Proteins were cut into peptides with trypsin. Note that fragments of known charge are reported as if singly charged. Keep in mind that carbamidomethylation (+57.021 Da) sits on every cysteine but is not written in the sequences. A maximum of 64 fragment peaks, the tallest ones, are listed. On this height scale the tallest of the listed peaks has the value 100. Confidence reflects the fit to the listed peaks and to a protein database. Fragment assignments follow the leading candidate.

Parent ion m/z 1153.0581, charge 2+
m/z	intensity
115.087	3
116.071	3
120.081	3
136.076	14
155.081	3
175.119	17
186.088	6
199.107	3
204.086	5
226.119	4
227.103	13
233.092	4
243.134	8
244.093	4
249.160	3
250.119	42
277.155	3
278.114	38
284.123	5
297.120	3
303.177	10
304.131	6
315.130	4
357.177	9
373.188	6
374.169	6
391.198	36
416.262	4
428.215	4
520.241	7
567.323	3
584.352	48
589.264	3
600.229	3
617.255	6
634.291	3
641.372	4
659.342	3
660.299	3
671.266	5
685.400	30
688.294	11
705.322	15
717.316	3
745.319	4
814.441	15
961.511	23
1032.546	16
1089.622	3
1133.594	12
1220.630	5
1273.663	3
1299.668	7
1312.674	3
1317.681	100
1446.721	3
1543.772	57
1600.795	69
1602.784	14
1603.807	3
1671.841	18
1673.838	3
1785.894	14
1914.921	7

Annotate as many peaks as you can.
mz,ion
1317.681,y(12)
1600.795,y(15)
1543.772,y(14)
584.352,y(5)
250.119,a(2)
278.114,b(2)
391.198,b(3)
685.400,y(6)
961.511,y(8)
1671.841,y(16)
175.119,y(1)
1032.546,y(9)
814.441,y(7)
705.322,b(6)
136.076,Imm-Y
227.103,internal PE
1133.594,y(10)
688.294,b(6)-NH3
303.177,y(2)
357.177,internal LEN
243.134,internal LE
1299.668,y(12)-H2O
1914.921,y(18)
520.241,b(4)
374.169,b(3)-NH3
186.088,internal NA
617.255,b(5)-NH3
373.188,b(3)-H2O
284.123,internal GPE
1220.630,y(11)
745.319,b(7)-NH3
226.119,internal AGP
244.093,internal EN
416.262,y(3)
315.130,internal ENA
428.215,internal LENA
249.160,internal YL-CO
277.155,internal YL
567.323,y(5)-NH3
1446.721,y(13)
659.342,y(12)++
199.107,internal TP
155.081,internal GP
120.081,Imm-F
297.120,internal ENA-H2O

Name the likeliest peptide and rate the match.
1. NYLENAGPEPSTAFETPALQR: 99%

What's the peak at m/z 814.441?
You are looking at y(7) at m/z 814.441, which corresponds to the last 7 residues (ETPALQR), charge 1+.

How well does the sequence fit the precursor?
Expected m/z 1153.0584; deviation -0.3 ppm.

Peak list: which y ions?
y1, y2, y3, y5, y6, y7, y8, y9, y10, y11, y12, y13, y14, y15, y16 and y18.